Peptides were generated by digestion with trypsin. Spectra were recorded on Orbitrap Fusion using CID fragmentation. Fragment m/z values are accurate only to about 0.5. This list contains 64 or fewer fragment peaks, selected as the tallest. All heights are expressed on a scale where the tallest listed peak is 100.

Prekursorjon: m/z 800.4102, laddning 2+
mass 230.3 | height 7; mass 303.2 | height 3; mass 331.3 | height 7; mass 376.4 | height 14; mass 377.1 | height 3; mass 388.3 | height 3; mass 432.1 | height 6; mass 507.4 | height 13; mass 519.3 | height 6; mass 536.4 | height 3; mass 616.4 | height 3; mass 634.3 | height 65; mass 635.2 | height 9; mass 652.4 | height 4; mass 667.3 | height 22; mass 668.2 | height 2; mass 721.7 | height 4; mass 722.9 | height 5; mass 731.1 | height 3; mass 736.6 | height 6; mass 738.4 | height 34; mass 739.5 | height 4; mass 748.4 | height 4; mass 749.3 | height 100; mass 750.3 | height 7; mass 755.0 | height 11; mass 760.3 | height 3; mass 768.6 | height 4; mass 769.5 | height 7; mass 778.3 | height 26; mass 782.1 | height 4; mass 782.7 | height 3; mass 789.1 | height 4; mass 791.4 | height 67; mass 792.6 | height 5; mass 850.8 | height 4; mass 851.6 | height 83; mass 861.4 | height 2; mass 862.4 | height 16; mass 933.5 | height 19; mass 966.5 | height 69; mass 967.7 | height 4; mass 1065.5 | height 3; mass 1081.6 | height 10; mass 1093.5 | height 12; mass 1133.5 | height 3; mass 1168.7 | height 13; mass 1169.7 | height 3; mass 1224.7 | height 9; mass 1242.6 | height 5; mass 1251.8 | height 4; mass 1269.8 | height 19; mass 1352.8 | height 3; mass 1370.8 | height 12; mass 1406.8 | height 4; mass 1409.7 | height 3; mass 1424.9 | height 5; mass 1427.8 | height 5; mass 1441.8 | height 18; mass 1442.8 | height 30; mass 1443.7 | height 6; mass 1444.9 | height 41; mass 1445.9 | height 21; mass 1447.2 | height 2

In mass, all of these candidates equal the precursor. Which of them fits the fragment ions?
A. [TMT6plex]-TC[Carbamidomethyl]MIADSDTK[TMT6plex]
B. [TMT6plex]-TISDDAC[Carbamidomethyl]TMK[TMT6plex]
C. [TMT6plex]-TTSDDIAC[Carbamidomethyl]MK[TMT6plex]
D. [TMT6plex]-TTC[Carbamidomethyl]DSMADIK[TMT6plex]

Pick C, [TMT6plex]-TTSDDIAC[Carbamidomethyl]MK[TMT6plex].

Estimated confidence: 0.99
Ion assignments:
- 303.2: a1
- 331.3: b1
- 376.4: y1
- 432.1: b2
- 507.4: y2
- 519.3: b3
- 616.4: b4-H2O
- 634.3: b4
- 635.2: b4 iso1
- 667.3: y3
- 668.2: y3 iso1
- 738.4: y4
- 739.5: y4 iso1
- 749.3: b5
- 750.3: b5 iso1
- 791.4: precursor-H2O(2+)
- 851.6: y5
- 862.4: b6
- 933.5: b7
- 966.5: y6
- 967.7: y6 iso1
- 1065.5: a8
- 1081.6: y7
- 1093.5: b8
- 1168.7: y8
- 1169.7: y8 iso1
- 1224.7: b9
- 1251.8: y9-H2O
- 1269.8: y9